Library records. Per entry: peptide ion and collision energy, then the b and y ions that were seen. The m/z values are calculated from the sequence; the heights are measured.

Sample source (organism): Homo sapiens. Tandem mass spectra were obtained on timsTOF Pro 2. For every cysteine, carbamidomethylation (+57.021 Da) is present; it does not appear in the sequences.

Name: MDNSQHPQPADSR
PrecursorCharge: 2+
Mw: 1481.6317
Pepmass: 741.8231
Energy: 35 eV
mz: [770.38,262.15,907.44,361.12,938.38,377.18,545.27,576.21,713.27,1221.50,673.33]
rel_int: [1000,946,768,732,554,464,447,428,411,232,179]
label: ["y7","y2","y8","b3","b8","y3","y5","b5","b6","b11","y6"]

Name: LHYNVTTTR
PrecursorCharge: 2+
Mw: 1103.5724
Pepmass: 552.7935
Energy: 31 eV
mz: [854.44,251.15,691.37,577.33,478.26,414.21,528.26,991.50,276.17,377.21]
rel_int: [1000,592,417,372,257,239,211,115,106,101]
label: ["y7","b2","y6","y5","y4","b3","b4","y8","y2","y3"]

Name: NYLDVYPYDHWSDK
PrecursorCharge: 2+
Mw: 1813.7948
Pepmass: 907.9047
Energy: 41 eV
mz: [262.14,1309.58,278.11,1424.61,535.25,1210.52,1047.45,506.22,391.20,605.29]
rel_int: [1000,818,709,691,673,509,455,218,200,200]
label: ["y2","y10","b2","y11","y4","y9","y8","b4","b3","b5"]

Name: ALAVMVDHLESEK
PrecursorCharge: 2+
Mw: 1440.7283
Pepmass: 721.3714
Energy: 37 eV
mz: [857.40,256.17,355.23,605.31,956.47,742.37,1087.51,1257.61,1186.58,486.27,492.23,276.16,363.19,700.37,950.51,585.34,1166.59,837.43,1079.56]
rel_int: [1000,917,886,663,617,534,482,394,373,321,280,270,259,244,238,218,135,62,57]
label: ["y7","b3","b4","y5","y8","y6","y9","y11","y10","b5","y4","y2","y3","b7","b9","b6","b11","b8","b10"]

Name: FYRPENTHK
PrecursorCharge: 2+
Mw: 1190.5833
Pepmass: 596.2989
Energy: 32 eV
mz: [311.14,467.24,725.36,908.43,1044.52,284.17,807.38,693.34,385.22,499.26,628.30,1045.48]
rel_int: [1000,909,818,649,636,584,520,493,455,286,143,130]
label: ["b2","b3","y6","b7","y8","y2","b6","b5","y3","y4","y5","b8"]

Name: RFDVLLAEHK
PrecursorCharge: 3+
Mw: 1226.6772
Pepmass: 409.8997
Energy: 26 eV
mz: [419.20,518.27,284.17,304.18,355.71,413.21,631.36,207.11,484.25,597.34,299.17,815.48,710.42,744.44]
rel_int: [1000,531,469,393,365,365,310,303,303,283,269,269,83,69]
label: ["b3","b4","y2","b2","y6^2","y3","b5","y3^2","y4","y5","y5^2","b7","y6","b6"]

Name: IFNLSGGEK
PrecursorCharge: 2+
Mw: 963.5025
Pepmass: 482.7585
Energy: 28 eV
mz: [704.36,477.23,851.43,575.32,276.16,390.20,590.31,333.18,261.16,375.20]
rel_int: [1000,363,303,193,162,131,67,59,57,28]
label: ["y7","y5","y8","b5","y2","y4","y6","y3","b2","b3"]

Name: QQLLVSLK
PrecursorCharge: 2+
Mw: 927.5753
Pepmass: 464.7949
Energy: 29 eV
mz: [446.30,347.23,559.38,260.20,672.47]
rel_int: [1000,496,364,339,298]
label: ["y4","y3","y5","y2","y6"]